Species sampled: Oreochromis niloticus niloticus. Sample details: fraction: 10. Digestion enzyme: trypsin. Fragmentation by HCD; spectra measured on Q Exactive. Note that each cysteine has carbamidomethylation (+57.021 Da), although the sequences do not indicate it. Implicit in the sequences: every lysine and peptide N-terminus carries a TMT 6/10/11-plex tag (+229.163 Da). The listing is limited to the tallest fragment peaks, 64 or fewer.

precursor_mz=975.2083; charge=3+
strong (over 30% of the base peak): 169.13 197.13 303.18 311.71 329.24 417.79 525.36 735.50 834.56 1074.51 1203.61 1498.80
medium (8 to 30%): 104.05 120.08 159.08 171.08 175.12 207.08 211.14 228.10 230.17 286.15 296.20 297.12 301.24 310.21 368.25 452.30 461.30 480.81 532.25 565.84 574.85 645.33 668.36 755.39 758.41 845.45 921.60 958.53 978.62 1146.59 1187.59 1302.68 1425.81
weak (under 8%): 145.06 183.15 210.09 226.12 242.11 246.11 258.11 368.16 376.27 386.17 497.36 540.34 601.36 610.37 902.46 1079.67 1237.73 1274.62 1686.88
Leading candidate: VPVPLVSGTSASTPVVGGMLSLINDQR (secure)
Modified residues: only the fixed ones | Precursor mass error: -0.7 ppm | Cleavages seen: 19 of 26 | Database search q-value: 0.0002 | Protein match: Tripeptidyl-peptidase 1 (TPP1, A0A669D741) | Position in protein: 466-492 | Measured neutral mass: 2922.603 Da
Fragment matches: 104.05 is imm. M, 145.06 is internal SG, 159.08 is internal GT, 169.13 is internal PV-CO, 175.12 is y1, 183.15 is internal PL-CO, 197.13 is internal PV, 211.14 is internal PL, 228.10 is internal SGT-H2O, 230.17 is tag ion, 246.11 is internal SGT, 286.15 is y2-NH3, 296.20 is internal PVV, 301.24 is a1, 303.18 is y2, 310.21 is internal VPL, 329.24 is b1, 497.36 is a3, 525.36 is b3, 532.25 is y4, 645.33 is y5, 735.50 is b5, 758.41 is y6, 834.56 is b6, 845.45 is y7, 921.60 is b7, 958.53 is y8, 978.62 is b8, 1079.67 is b9, 1146.59 is y10, 1203.61 is y11, 1237.73 is b11, 1302.68 is y12, 1425.81 is b13, 1498.80 is y14, 1686.88 is y16